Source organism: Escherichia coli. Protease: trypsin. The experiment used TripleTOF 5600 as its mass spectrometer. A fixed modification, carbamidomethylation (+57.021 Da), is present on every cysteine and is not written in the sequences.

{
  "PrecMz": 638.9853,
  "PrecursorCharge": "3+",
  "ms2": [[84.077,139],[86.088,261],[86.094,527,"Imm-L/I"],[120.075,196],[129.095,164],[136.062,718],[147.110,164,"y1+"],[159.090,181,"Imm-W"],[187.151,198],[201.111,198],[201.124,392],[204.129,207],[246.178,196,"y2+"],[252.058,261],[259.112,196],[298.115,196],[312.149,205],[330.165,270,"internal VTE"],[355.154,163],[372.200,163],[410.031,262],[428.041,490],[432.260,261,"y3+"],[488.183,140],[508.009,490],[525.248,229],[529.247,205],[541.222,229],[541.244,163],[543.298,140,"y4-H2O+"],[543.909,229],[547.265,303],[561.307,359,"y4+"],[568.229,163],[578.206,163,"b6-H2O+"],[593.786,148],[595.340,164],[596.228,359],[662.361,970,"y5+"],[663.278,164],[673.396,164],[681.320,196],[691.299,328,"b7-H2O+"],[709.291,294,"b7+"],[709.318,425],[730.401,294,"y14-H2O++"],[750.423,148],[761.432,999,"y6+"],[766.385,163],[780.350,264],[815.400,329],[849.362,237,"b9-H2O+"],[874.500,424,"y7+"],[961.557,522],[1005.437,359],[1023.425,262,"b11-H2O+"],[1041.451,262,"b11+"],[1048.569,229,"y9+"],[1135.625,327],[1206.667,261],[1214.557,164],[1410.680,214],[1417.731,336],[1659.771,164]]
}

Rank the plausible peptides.
YGCGSAIASSSLVTEWVK, probability 99%

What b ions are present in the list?
b7 and b11.

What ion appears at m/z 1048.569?
For m/z 1048.569, the assignment is y9+: the last 9 residues (SSLVTEWVK), charge 1+.